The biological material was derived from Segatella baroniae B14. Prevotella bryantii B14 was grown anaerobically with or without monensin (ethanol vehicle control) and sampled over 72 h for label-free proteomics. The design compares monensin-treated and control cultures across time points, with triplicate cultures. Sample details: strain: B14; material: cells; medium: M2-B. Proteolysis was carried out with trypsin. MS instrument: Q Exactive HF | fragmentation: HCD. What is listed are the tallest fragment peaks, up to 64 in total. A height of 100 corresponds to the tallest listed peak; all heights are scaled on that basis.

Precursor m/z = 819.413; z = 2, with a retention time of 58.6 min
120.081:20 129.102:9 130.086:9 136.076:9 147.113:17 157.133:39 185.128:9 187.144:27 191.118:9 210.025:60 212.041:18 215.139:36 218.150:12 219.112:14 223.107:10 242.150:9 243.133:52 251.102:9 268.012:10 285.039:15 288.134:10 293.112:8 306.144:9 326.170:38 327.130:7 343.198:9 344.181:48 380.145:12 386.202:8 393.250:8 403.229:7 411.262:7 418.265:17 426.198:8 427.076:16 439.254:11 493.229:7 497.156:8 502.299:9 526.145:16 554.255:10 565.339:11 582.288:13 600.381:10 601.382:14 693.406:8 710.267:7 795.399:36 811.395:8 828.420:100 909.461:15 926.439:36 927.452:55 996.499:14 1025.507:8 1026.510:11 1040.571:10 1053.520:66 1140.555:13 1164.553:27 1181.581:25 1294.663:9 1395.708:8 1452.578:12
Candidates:
- LETLQGSSEQFSLAK	90%
Intensity explained: 45%
Backbone bonds with an ion: 10 of 14
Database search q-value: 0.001
Taxon: Segatella baroniae
Matched peaks: 1053.520 [y10+] | 243.133 [b2+] | 344.181 [b3+] | 157.133 [LA-CO internal] | 326.170 [b3-H2O+] | 215.139 [a2+] | 1164.553 [y11-NH3+] | 1181.581 [y11+] | 120.081 [immonium F] | 418.265 [y4+] | 147.113 [y1+] | 909.461 [y8+] | 996.499 [y9+] | 582.288 [y11-H2O++] | 218.150 [y2+] | 565.339 [y5+] | 439.254 [b4-H2O+] | 185.128 [LA internal] | 130.086 [y1-NH3+] | 129.102 [y1-H2O+] | 343.198 [TLQ internal] | 242.150 [LQ internal] | 1294.663 [y12+] | 386.202 [LQGS internal] | 1395.708 [y13+]